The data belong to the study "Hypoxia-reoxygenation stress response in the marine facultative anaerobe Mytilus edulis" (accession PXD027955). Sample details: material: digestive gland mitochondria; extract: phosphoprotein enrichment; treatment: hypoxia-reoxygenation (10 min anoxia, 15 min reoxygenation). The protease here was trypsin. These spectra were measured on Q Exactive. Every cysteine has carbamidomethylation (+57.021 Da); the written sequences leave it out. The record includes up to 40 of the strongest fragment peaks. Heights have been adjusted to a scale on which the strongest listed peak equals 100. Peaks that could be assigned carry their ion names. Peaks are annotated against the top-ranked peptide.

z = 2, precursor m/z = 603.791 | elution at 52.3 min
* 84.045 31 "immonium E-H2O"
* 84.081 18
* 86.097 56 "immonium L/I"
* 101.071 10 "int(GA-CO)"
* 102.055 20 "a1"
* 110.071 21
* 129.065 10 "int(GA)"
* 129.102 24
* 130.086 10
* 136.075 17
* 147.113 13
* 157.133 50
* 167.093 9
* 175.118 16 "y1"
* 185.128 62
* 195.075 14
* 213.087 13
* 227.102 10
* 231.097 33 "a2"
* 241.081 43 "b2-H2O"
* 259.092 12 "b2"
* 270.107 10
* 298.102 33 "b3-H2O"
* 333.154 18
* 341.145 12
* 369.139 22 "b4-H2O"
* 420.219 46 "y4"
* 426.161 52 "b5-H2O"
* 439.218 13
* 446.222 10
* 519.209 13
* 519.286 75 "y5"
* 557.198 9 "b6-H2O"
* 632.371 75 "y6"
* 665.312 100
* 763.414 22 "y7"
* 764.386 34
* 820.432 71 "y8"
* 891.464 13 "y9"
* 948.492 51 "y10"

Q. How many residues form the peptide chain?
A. It has 12 residues.

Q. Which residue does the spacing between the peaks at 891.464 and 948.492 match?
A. The gap is 57.028, which matches glycine (G), residue mass 57.021.

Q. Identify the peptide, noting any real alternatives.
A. EEGAGMIVSGTR
Reliability: 99%

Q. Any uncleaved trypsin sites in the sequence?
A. No missed cleavages.

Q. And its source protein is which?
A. UspA domain-containing protein (MEDL_9929, A0A8S3QIJ9), residues 107 to 118.

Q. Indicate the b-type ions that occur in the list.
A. b2.

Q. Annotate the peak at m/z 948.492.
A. The ion observed at m/z 948.492 is y10. It represents the last 10 residues (GAGMIVSGTR), charge 1+.